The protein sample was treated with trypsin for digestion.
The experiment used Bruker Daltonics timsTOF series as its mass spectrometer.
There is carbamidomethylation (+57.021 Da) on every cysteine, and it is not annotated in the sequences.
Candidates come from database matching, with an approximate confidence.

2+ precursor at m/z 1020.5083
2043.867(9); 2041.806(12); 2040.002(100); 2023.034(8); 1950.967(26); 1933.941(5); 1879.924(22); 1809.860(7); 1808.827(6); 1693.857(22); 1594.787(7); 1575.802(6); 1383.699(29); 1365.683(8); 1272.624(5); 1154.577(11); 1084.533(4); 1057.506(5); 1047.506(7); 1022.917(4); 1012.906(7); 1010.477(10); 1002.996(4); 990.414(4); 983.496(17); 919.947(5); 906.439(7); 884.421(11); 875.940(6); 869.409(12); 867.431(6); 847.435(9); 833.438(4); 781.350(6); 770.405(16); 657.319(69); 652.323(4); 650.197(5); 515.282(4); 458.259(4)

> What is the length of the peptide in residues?
A total of 20 residues.

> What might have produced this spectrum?
* DTKLGPEEITADIPNVGEAA | 99%

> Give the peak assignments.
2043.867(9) unknown; 2041.806(12) unknown; 2040.002(100) parent+; 2023.034(8) unknown; 1950.967(26) b19+; 1933.941(5) b19-NH3+; 1879.924(22) b18+; 1809.860(7) unknown; 1808.827(6) unknown; 1693.857(22) b16+; 1594.787(7) b15+; 1575.802(6) unknown; 1383.699(29) b13+; 1365.683(8) b13-H2O+; 1272.624(5) unknown; 1154.577(11) unknown; 1084.533(4) b10+; 1057.506(5) y11+; 1047.506(7) unknown; 1022.917(4) unknown; 1012.906(7) unknown; 1010.477(10) unknown; 1002.996(4) unknown; 990.414(4) unknown; 983.496(17) b9+; 919.947(5) unknown; 906.439(7) unknown; 884.421(11) unknown; 875.940(6) b17++; 869.409(12) unknown; 867.431(6) y9-H2O+; 847.435(9) b16++; 833.438(4) unknown; 781.350(6) unknown; 770.405(16) y8+; 657.319(69) y7+; 652.323(4) unknown; 650.197(5) unknown; 515.282(4) b5+; 458.259(4) b4+

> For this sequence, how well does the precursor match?
Theoretical m/z = 1020.5102, thus error = -1.9 ppm.

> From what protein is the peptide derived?
DNA-directed RNA polymerase subunit beta (rpoB, P0A8V4, Escherichia coli), residues 842 to 861.